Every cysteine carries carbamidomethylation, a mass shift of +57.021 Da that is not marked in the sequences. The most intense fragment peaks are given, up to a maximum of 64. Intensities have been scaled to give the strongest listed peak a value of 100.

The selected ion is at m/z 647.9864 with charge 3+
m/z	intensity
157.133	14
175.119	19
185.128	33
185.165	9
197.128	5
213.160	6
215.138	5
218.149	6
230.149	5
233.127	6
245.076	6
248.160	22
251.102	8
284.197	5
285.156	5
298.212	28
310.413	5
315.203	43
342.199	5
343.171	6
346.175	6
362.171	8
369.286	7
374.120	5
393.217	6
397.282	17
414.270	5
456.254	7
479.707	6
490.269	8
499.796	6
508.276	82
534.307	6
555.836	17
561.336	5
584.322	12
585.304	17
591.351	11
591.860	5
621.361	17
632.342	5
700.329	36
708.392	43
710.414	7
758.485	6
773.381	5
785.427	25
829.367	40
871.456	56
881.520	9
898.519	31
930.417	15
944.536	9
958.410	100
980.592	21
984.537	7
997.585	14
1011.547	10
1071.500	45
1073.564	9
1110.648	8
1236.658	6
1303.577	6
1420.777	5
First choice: RGEIEDEELYSLPYTK
Posterior probability: 99%
Calculated mass: 1940.9367 Da | Precursor error: +0.3 ppm | Intensity explained: 54% | Backbone bonds with an ion: 11 of 15 | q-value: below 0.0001 | Source protein: Flavin-dependent thymidylate synthase (thyX, O66883) | Protein positions: 119-134 | Organism: Aquifex aeolicus | Precursor neutral mass: 1940.937 Da
Explained peaks: 958.410 b8; 508.276 y4; 871.456 y7; 1071.500 b9; 708.392 y6; 829.367 b7; 700.329 b6; 248.160 y2; 585.304 b5; 621.361 y5; 930.417 a8; 490.269 y4-18; 362.171 internal PYT; 251.102 internal YS; 984.537 y8; 456.254 b4; 479.707 b8^2; 245.076 internal ED; 1303.577 b11-18; 343.171 b3; 393.217 y3-18; 374.120 internal EDE; 230.149 y2-18

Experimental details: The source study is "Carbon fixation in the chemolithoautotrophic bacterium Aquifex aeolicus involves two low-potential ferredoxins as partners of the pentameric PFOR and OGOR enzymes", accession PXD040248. Sample origin: Aquifex aeolicus. Experimental condition: strain: VF5; material: cells; medium: SME mineral medium with H2/CO2 and thiosulfate; time: late exponential phase; extract: soluble fraction. Digestion enzyme: trypsin. Peptides were fragmented with HCD and the spectra were recorded on Q Exactive.